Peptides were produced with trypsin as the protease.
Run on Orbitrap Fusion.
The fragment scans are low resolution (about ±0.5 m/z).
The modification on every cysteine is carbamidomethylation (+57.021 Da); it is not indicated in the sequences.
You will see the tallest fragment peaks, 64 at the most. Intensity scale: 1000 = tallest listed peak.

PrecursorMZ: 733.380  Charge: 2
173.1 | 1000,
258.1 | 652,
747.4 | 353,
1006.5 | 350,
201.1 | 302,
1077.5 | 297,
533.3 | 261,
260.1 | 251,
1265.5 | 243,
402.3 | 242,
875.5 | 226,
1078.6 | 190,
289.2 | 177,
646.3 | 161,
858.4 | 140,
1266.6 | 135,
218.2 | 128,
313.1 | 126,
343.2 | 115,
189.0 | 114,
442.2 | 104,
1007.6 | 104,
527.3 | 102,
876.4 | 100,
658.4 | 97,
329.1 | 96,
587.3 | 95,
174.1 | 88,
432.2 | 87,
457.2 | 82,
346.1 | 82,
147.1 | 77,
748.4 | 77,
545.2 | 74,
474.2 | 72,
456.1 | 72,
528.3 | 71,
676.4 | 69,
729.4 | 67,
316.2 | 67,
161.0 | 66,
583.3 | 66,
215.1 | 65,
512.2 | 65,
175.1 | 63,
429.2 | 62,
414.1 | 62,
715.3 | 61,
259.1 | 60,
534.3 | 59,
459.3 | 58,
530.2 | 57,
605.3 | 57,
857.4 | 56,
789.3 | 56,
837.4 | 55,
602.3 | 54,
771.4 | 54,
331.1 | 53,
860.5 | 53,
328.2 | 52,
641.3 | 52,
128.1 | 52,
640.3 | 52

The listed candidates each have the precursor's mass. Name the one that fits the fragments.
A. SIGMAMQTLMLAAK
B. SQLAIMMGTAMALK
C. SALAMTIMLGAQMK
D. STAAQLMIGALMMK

A
Matched b and y ions: 14 for A, 6 for B, 4 for C and 6 for D.

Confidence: high, 99%
Assignments:
147.1 y1+
173.1 a2+
201.1 b2+
218.2 y2+
258.1 b3+
289.2 y3+
402.3 y4+
429.2 y8-H2O++
432.2 a5+
442.2 b5-H2O+
530.2 y10-H2O++
533.3 y5+
534.3 y5+ 13C
646.3 y6+
729.4 y7-H2O+
747.4 y7+
748.4 y7+ 13C
857.4 y8-H2O+
858.4 y8-NH3+
875.5 y8+
876.4 y8+ 13C
1006.5 y9+
1007.6 y9+ 13C
1077.5 y10+
1078.6 y10+ 13C
1265.5 y12+
1266.6 y12+ 13C